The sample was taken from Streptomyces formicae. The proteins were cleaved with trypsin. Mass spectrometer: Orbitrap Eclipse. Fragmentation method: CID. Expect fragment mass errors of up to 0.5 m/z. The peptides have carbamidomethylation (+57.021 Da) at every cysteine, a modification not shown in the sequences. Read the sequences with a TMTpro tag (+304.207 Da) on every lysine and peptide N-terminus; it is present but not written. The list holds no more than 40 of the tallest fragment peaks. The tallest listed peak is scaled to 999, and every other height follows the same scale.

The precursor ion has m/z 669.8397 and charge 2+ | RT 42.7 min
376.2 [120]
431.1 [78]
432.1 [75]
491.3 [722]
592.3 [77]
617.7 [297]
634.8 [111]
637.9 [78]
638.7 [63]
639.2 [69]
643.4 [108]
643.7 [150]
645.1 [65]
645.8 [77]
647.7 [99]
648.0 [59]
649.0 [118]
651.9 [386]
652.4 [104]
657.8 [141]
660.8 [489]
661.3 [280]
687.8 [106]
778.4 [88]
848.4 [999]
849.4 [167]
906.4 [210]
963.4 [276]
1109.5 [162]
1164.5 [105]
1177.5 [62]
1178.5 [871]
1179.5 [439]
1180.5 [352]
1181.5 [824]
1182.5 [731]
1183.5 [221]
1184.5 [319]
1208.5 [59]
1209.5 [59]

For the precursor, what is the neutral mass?
Neutral mass = 2 × (m/z − 1.00728) = 1337.665 Da.

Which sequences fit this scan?
ADTWQGGGSR - 99%

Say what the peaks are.
848.4	y8+
491.3	b2+
592.3	b3+
778.4	b4+
906.4	b5+
1164.5	b9+
376.2	b1+ or y4+
963.4	y9+ or b6+
660.8	precursor-H2O++
849.4	y8+ isotope

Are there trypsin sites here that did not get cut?
No missed cleavages.